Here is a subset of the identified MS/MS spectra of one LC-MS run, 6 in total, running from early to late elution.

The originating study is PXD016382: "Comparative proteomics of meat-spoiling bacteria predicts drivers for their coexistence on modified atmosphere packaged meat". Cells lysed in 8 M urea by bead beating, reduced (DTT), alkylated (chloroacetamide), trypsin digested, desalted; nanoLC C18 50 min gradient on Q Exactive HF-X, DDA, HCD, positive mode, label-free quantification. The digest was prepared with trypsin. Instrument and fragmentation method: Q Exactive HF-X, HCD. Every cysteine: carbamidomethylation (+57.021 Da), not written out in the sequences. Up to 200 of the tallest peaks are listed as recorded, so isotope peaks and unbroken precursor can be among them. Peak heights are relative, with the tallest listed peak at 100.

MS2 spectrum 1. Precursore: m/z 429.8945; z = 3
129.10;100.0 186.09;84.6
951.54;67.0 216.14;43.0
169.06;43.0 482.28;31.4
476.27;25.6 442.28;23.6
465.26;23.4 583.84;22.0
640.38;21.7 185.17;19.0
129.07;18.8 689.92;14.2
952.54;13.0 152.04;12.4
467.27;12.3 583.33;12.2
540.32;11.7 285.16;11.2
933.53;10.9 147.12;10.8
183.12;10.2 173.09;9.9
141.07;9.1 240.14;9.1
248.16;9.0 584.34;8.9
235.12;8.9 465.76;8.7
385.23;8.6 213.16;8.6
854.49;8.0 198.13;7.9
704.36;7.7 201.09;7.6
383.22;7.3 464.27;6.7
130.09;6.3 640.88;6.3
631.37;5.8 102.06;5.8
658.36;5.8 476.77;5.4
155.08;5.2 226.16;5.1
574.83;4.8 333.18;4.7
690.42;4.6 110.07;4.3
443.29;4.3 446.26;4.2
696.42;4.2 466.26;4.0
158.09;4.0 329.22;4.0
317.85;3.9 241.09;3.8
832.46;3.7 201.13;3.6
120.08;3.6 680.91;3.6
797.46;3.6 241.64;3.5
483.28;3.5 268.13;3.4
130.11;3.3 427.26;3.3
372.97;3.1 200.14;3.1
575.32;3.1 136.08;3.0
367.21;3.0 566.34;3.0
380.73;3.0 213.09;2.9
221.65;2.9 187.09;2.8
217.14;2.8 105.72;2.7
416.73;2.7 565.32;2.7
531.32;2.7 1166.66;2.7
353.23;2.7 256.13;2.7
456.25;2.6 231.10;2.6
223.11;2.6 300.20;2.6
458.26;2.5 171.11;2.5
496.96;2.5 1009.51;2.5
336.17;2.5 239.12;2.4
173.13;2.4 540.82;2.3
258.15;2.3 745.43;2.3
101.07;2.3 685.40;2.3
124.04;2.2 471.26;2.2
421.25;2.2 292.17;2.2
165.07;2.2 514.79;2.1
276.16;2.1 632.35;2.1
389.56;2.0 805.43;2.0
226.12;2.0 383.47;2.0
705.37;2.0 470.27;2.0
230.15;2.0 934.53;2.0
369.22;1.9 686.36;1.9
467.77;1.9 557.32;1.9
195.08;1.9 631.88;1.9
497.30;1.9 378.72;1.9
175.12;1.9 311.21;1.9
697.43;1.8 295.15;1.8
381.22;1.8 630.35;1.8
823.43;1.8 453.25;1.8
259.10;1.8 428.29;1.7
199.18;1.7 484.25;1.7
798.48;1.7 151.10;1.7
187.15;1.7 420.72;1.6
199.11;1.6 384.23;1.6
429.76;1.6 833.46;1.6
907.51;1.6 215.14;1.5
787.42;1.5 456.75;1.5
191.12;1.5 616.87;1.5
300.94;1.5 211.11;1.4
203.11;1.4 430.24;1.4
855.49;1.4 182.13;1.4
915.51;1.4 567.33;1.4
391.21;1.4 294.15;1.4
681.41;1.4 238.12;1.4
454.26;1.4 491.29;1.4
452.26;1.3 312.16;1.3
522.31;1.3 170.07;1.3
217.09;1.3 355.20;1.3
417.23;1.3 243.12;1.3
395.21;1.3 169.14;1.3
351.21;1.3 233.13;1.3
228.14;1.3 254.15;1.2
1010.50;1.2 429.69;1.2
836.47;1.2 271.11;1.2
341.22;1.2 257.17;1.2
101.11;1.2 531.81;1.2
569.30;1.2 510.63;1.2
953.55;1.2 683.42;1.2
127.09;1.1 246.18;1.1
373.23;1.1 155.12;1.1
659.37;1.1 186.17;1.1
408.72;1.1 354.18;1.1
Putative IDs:
#1 EEVPKEEIGEK via the M+1 peak (strong, 90%)
Peak identities:
101.11 Imm-K
102.06 a1
129.10 y1-H2O
130.09 y1-NH3
130.11 y1-H2O isotope
147.12 y1
231.10 a2
241.09 b2-H2O
258.15 y2-H2O
259.10 b2
276.16 y2
333.18 y3
416.73 y7^2
417.23 y7^2 isotope
446.26 y4
456.25 y8-H2O^2
456.75 y8-H2O^2 isotope
465.26 y8^2
465.76 y8^2 isotope
466.26 y8^2 2nd isotope
514.79 y9^2
575.32 y5
704.36 y6
705.37 y6 isotope
832.46 y7
833.46 y7 isotope

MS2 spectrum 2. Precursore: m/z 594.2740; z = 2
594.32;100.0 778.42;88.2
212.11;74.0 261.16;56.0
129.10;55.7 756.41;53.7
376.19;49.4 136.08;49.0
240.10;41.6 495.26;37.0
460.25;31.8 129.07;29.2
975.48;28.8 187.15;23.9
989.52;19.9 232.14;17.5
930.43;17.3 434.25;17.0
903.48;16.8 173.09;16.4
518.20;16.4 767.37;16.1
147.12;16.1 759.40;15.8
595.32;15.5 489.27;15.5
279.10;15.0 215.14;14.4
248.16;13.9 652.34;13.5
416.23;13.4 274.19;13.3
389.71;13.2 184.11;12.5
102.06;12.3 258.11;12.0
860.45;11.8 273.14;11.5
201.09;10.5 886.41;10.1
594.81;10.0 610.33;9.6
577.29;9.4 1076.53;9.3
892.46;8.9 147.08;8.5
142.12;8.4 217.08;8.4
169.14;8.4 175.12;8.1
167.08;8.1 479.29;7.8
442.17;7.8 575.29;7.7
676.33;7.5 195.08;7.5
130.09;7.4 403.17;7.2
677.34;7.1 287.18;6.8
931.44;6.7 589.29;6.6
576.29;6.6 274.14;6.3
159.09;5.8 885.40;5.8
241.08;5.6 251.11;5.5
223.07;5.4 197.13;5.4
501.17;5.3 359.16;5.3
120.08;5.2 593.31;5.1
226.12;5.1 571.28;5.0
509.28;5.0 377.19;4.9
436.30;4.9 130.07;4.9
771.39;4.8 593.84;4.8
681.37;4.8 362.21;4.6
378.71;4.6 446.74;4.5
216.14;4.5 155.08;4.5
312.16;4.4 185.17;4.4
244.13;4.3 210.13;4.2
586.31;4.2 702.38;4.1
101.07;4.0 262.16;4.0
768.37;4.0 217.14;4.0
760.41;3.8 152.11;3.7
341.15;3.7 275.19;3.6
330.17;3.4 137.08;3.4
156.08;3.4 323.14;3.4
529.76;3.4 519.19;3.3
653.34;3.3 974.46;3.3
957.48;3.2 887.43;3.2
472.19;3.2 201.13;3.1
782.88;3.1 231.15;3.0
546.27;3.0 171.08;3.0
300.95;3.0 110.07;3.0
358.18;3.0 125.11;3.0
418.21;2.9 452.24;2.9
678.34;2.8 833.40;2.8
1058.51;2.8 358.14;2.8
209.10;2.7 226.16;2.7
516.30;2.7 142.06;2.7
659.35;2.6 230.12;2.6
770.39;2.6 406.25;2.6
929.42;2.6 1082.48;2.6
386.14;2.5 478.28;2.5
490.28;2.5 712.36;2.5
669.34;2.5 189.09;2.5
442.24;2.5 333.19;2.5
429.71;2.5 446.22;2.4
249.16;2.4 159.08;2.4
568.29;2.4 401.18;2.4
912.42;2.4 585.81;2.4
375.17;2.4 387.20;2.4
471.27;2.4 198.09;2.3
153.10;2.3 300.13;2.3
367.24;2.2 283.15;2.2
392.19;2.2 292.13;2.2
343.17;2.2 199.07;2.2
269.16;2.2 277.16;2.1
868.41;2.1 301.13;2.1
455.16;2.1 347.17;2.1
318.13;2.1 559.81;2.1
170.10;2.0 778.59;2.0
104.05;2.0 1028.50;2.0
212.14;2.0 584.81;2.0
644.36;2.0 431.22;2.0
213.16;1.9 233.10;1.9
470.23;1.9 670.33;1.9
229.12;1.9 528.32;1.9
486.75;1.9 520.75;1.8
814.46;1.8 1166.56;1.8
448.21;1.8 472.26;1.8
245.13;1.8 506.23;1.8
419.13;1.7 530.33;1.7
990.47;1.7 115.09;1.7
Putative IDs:
#1 EQYDYIN(deam)NK (very strong, 98%)
Peak identities:
101.07 Imm-Q
102.06 a1
129.10 y1-H2O
130.09 y1-NH3
136.08 Imm-Y
137.08 Imm-Y isotope
147.12 y1
230.12 a2
240.10 b2-H2O
241.08 b2-NH3
244.13 y2-NH3
245.13 y2-NH3 isotope
258.11 b2
261.16 y2
262.16 y2 isotope
343.17 int IN(deam)N
358.18 y3-H2O
359.16 y3-NH3
376.19 y3
377.19 y3 isotope
392.19 int DYI
403.17 b3-H2O
442.17 int YDY
471.27 y4-H2O
489.27 y4
490.28 y4 isotope
518.20 b4-H2O
519.19 b4-H2O isotope
520.75 y8-H2O^2
652.34 y5
653.34 y5 isotope
767.37 y6
768.37 y6 isotope
912.42 y7-H2O
930.43 y7
931.44 y7 isotope

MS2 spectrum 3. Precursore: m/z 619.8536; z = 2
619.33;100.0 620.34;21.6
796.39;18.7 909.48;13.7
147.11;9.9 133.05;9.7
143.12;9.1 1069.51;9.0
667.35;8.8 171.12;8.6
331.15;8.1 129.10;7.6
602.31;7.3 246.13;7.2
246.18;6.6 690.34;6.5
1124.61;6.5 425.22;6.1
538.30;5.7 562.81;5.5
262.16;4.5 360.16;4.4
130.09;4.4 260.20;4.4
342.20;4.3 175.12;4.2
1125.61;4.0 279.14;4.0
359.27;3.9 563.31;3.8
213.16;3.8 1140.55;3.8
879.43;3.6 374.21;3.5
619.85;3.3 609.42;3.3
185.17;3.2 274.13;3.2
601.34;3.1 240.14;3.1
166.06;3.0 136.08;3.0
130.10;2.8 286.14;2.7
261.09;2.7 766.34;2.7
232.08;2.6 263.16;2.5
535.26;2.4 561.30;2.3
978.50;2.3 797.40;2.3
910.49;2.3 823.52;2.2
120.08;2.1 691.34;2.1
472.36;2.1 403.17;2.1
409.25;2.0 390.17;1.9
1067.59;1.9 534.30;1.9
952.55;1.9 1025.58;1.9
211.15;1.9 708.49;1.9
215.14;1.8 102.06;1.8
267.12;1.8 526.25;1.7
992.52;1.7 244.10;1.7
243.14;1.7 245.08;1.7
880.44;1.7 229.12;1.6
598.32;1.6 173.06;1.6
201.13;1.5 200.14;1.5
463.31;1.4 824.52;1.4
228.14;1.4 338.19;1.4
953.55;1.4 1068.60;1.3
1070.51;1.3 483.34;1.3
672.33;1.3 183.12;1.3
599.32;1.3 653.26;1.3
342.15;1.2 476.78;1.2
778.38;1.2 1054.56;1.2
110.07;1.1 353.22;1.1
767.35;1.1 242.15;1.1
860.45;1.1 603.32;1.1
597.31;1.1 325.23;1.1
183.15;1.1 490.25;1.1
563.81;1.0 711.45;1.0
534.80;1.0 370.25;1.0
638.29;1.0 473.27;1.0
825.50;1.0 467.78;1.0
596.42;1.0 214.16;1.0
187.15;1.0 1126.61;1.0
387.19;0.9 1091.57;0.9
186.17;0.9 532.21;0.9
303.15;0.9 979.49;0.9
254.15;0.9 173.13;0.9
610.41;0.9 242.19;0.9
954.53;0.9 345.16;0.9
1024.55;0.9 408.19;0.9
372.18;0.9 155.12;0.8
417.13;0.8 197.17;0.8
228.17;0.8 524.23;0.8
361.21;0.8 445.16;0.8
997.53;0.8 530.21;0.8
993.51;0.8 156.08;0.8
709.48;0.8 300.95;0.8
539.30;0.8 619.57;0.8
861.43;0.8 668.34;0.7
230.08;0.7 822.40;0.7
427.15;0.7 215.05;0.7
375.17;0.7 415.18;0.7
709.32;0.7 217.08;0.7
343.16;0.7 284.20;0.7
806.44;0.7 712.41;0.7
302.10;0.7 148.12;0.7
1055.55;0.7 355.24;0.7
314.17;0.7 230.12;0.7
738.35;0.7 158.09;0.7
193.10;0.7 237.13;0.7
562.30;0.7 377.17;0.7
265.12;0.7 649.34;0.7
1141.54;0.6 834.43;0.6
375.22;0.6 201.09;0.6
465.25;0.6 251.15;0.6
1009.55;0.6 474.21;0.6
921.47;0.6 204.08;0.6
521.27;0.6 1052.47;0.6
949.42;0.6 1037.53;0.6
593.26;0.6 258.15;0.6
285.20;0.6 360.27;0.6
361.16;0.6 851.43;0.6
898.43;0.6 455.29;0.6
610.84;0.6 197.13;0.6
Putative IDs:
#1 IGDEDVHLLVK via the M+1 peak (very strong, 99%)
Peak identities:
102.06 Imm-E
110.07 Imm-H
129.10 y1-H2O
130.09 y1-NH3
143.12 a2
147.11 y1
148.12 y1 isotope
171.12 b2
228.17 y2-H2O
246.18 y2
258.15 a3
286.14 b3
302.10 int GDE
359.27 y3
360.27 y3 isotope
463.31 int VHLL
465.25 int DVHL
467.78 y8-H2O^2
472.36 y4
476.78 y8^2
530.21 b5
534.30 y9^2
534.80 y9^2 isotope
562.81 y10^2
563.31 y10^2 isotope
563.81 y10^2 2nd isotope
609.42 y5
610.41 y5 isotope
610.84 p-NH3^2
708.49 y6
766.34 b7
767.35 b7 isotope
823.52 y7
824.52 y7 isotope
861.43 b8-H2O
879.43 b8
880.44 b8 isotope
952.55 y8
953.55 y8 isotope
992.52 b9
1067.59 y9
1068.60 y9 isotope
1124.61 y10
1125.61 y10 isotope
1126.61 y10 2nd isotope

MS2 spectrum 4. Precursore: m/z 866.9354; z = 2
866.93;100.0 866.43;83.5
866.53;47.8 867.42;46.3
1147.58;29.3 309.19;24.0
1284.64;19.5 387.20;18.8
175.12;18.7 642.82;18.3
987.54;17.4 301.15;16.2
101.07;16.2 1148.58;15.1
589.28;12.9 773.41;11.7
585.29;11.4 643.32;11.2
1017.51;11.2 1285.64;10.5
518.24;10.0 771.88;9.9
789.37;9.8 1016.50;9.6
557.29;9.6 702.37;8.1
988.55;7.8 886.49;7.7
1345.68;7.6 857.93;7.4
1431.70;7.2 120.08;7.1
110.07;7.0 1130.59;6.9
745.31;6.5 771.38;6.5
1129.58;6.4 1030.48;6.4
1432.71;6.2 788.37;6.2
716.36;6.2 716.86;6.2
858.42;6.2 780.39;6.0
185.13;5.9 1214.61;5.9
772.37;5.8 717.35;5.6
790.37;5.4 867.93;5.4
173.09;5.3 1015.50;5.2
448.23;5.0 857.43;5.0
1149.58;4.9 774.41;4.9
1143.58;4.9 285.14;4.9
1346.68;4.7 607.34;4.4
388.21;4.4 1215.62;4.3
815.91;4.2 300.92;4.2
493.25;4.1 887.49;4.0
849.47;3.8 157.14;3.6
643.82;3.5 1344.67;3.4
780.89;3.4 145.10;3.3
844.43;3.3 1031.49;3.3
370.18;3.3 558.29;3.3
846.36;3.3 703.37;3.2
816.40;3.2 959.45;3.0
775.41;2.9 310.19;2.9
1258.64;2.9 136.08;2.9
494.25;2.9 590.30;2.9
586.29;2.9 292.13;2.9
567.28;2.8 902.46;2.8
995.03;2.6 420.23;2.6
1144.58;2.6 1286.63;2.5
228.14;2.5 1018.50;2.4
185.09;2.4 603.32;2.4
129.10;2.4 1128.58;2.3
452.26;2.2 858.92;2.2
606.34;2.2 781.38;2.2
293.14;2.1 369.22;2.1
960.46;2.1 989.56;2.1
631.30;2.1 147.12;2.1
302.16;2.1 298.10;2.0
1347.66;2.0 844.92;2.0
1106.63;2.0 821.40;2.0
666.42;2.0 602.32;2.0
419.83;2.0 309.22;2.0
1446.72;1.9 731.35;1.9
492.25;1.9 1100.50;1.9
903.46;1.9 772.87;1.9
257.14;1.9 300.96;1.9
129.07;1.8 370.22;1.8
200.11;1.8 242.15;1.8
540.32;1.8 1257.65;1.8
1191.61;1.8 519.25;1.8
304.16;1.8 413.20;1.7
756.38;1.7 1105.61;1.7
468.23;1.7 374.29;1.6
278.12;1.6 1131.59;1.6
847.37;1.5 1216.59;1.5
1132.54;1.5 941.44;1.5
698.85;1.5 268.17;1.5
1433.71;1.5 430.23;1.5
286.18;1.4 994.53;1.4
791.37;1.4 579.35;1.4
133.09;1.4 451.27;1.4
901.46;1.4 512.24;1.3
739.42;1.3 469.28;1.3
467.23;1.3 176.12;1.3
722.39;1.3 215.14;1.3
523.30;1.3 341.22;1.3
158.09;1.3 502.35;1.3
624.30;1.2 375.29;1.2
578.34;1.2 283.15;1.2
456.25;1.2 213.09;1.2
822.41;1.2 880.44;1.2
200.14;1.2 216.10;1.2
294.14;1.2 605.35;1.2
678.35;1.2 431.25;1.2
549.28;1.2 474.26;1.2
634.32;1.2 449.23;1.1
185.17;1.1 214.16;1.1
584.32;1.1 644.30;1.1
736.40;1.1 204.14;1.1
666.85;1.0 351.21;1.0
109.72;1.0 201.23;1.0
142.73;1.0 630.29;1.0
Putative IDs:
#1 TAQFHCTLALAMPDR via the M+1 peak (very strong, 99%)
Peak identities:
101.07 Imm-Q
110.07 Imm-H
120.08 Imm-F
145.10 a2
157.14 int LA-CO
158.09 y1-NH3
173.09 b2
175.12 y1
176.12 y1 isotope
185.09 int PD-CO
185.13 int LA
200.11 int AQ
213.09 int PD
215.14 int TL
257.14 int FH-CO
268.17 int TLA-H2O
283.15 b3-H2O
285.14 int FH
286.18 int TLA
298.10 int HC
301.15 b3
302.16 b3 isotope
370.18 y3-NH3
387.20 y3
388.21 y3 isotope
413.20 int QFH
420.23 a4
448.23 b4
449.23 b4 isotope
512.24 int HCTL
518.24 y4
519.25 y4 isotope
557.29 a5
558.29 a5 isotope
567.28 b5-H2O
585.29 b5
586.29 b5 isotope
589.28 y5
642.82 y11^2
643.32 y11^2 isotope
643.82 y11^2 2nd isotope
702.37 y6
703.37 y6 isotope
716.36 y12^2
745.31 b6
756.38 y7-NH3
771.38 y13-H2O^2
771.88 y13-NH3^2
773.41 y7
774.41 y7 isotope
775.41 y7 2nd isotope
780.39 y13^2
780.89 y13^2 isotope
781.38 y13^2 2nd isotope
815.91 y14^2
816.40 y14^2 isotope
846.36 b7
847.37 b7 isotope
857.43 p-H2O^2
857.93 p-NH3^2
866.43 p^2
866.93 p^2 isotope
886.49 y8
887.49 y8 isotope
941.44 b8-H2O
959.45 b8
960.46 b8 isotope
987.54 y9
988.55 y9 isotope
1030.48 b9
1143.58 b10
1144.58 b10 isotope
1147.58 y10
1148.58 y10 isotope
1149.58 y10 2nd isotope
1214.61 b11
1215.62 b11 isotope
1284.64 y11
1285.64 y11 isotope
1286.63 y11 2nd isotope
1431.70 y12
1432.71 y12 isotope
1433.71 y12 2nd isotope

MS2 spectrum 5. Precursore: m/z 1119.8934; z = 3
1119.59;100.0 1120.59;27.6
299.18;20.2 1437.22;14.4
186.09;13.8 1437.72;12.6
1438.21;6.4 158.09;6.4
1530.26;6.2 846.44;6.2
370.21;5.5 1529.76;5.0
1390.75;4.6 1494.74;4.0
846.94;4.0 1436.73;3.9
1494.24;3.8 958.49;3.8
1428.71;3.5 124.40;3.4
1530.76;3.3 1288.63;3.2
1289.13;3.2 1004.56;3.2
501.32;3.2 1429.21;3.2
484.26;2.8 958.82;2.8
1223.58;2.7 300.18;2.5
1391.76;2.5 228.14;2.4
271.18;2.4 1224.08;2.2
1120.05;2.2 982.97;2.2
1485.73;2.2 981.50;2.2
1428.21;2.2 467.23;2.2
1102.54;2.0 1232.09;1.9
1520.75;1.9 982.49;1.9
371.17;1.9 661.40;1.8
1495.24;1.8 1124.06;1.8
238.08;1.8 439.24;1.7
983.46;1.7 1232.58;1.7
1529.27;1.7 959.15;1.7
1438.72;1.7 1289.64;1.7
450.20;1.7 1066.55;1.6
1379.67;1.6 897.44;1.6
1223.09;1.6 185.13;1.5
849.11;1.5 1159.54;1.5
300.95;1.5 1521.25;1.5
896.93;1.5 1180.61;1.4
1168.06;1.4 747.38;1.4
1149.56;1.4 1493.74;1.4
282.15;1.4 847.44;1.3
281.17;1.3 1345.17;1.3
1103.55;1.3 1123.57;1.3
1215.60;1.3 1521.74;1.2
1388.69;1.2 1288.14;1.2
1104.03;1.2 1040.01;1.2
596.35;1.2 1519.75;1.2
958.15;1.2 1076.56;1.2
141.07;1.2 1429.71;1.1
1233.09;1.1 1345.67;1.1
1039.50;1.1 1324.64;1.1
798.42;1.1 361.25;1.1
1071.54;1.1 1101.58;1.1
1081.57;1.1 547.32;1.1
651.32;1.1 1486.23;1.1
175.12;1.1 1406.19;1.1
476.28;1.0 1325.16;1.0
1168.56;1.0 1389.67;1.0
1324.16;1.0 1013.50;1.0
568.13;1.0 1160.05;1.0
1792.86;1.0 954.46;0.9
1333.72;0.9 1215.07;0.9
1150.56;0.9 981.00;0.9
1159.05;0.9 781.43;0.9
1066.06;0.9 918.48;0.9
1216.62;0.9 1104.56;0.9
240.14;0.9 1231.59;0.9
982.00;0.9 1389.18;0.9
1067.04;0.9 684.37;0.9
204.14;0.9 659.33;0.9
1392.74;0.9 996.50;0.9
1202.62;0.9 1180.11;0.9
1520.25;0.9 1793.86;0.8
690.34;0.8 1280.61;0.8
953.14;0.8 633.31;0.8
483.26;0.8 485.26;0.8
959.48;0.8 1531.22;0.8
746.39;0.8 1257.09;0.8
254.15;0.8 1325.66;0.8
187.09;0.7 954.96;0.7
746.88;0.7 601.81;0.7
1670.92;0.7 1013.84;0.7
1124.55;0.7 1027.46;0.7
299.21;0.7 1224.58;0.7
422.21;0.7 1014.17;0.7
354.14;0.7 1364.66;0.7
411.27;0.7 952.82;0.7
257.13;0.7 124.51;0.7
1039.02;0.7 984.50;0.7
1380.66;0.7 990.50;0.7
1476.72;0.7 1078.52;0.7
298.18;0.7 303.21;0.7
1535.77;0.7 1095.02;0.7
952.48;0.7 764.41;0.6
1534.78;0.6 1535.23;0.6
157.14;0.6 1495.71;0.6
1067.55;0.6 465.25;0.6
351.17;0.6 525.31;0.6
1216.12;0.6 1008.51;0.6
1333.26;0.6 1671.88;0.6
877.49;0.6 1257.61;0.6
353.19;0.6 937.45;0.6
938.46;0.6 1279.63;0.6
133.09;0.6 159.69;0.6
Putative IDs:
#1 NAIANPSLIQQEIGN(deam)GNEIGNHSWNHADLTK via the M+1 peak (strong, 90%)
Peak identities:
157.14 int AI-CO
158.09 a2
185.13 int AI
186.09 b2
187.09 b2 isotope
257.13 int QQ
271.18 a3
281.17 b3-H2O
282.15 b3-NH3
298.18 int PSL
299.18 b3
300.18 b3 isotope
353.19 b4-NH3
361.25 y3
370.21 b4
411.27 int PSLI
467.23 b5-NH3
476.28 y4
484.26 b5
485.26 b5 isotope
547.32 y5
651.32 b7-NH3
684.37 y6
690.34 y12^2
746.88 y13^2
747.38 y13^2 isotope
764.41 b8-NH3
781.43 b8
798.42 y7
877.49 b9-NH3
896.93 y16^2
897.44 y16^2 isotope
954.46 y17^2
954.96 y17^2 isotope
982.97 y18^2
983.46 y18^2 isotope
984.50 y8
1039.50 y19^2
1040.01 y19^2 isotope
1071.54 y9
1095.02 y20-H2O^2
1104.03 y20^2
1159.05 y21-H2O^2
1159.54 y21-NH3^2
1160.05 y21-NH3^2 isotope
1168.06 y21^2
1168.56 y21^2 isotope
1223.09 y22-H2O^2
1223.58 y22-NH3^2
1224.08 y22-NH3^2 isotope
1224.58 y22-NH3^2 2nd isotope
1232.09 y22^2
1279.63 y23-H2O^2
1288.63 y23^2
1289.13 y23^2 isotope
1289.64 y23^2 2nd isotope
1345.17 y24^2
1345.67 y24^2 isotope
1379.67 y12
1388.69 y25^2
1389.18 y25^2 isotope
1389.67 y25^2 2nd isotope
1428.21 y26-H2O^2
1428.71 y26-H2O^2 isotope
1429.21 y26-H2O^2 2nd isotope
1429.71 y26-H2O^2 3rd isotope
1437.22 y26^2
1437.72 y26^2 isotope
1438.21 y26^2 2nd isotope
1438.72 y26^2 3rd isotope
1485.73 y27-NH3^2
1486.23 y27-NH3^2 isotope
1494.24 y27^2
1494.74 y27^2 isotope
1495.24 y27^2 2nd isotope
1520.75 y28-H2O^2
1521.25 y28-H2O^2 isotope
1529.76 y28^2
1530.26 y28^2 isotope
1530.76 y28^2 2nd isotope
1792.86 y16
1793.86 y16 isotope

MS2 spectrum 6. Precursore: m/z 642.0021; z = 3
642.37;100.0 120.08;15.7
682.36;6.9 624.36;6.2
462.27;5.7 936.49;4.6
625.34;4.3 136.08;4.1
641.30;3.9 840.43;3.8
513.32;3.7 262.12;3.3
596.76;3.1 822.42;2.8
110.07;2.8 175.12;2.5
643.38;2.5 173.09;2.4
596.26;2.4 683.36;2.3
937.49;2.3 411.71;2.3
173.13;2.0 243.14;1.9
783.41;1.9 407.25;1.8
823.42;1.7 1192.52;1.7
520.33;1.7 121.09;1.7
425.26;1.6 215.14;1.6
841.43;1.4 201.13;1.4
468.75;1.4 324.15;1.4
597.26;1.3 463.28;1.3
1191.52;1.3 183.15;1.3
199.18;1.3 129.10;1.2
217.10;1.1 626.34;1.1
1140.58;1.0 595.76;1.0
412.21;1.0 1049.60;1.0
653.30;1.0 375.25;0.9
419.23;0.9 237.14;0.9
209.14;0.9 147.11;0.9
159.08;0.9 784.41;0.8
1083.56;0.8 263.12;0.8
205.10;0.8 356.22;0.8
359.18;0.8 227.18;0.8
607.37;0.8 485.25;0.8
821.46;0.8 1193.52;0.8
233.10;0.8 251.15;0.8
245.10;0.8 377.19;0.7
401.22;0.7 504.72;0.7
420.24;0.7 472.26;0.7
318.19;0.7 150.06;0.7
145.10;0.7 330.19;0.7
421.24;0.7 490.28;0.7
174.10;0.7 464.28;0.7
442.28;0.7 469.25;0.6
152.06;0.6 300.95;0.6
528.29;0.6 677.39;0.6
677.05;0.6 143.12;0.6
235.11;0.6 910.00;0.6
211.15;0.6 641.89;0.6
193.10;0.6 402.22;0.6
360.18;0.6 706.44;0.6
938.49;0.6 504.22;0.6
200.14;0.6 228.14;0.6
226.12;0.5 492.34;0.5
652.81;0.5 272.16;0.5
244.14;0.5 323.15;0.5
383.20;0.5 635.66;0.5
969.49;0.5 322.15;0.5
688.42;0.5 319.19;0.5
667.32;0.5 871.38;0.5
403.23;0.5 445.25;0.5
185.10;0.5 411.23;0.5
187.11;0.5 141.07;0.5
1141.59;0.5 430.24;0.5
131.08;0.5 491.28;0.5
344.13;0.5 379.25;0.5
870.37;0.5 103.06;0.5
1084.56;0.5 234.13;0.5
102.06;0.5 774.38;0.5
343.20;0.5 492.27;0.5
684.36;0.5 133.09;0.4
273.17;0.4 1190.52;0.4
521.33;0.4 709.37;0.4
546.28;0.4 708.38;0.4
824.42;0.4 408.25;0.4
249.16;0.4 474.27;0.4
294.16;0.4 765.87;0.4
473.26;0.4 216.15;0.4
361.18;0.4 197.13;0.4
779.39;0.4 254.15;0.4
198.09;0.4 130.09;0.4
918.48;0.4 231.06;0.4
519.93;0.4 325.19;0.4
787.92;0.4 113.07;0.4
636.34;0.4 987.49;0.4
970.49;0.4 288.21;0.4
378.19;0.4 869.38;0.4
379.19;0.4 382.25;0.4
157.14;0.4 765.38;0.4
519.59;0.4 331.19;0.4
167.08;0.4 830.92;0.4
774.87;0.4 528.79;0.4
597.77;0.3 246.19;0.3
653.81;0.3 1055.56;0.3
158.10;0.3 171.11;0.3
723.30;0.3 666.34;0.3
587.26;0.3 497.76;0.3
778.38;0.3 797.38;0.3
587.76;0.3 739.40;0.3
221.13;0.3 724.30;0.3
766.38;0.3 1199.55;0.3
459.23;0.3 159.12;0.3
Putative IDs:
#1 LGVHLSVDDFGTGYSSLR via the M+1 peak (very strong, 99%)
Peak identities:
110.07 Imm-H
120.08 Imm-F
121.09 Imm-F isotope
131.08 int GT-CO
136.08 Imm-Y
141.07 int GT-H2O
143.12 a2
158.10 y1-NH3
159.08 int GT
159.12 int SV-CO
171.11 b2
173.13 int LS-CO
175.12 y1
187.11 int SV
201.13 int LS
205.10 int FG
209.14 int VH-CO
231.06 int DD
237.14 int VH
251.15 int HL
288.21 y2
294.16 int GVH
379.25 a4
383.20 y7-H2O^2
407.25 b4
408.25 b4 isotope
411.23 b8^2
411.71 y8-H2O^2
412.21 y8-H2O^2 isotope
462.27 y4
463.28 y4 isotope
464.28 y4 2nd isotope
468.75 b9^2
469.25 b9^2 isotope
485.25 y9-H2O^2
492.34 a5
520.33 b5
521.33 b5 isotope
607.37 b6
625.34 y5
626.34 y5 isotope
635.66 p-H2O^3
682.36 y6
683.36 y6 isotope
684.36 y6 2nd isotope
688.42 b7-H2O
765.87 b15-H2O^2
783.41 y7
784.41 y7 isotope
821.46 b8
822.42 y8-H2O
840.43 y8
841.43 y8 isotope
918.48 b9-H2O
936.49 b9
937.49 b9 isotope
938.49 b9 2nd isotope
969.49 y9-H2O
970.49 y9-H2O isotope
987.49 y9
1055.56 a10
1083.56 b10
1140.58 b11
1141.59 b11 isotope
1199.55 y11-H2O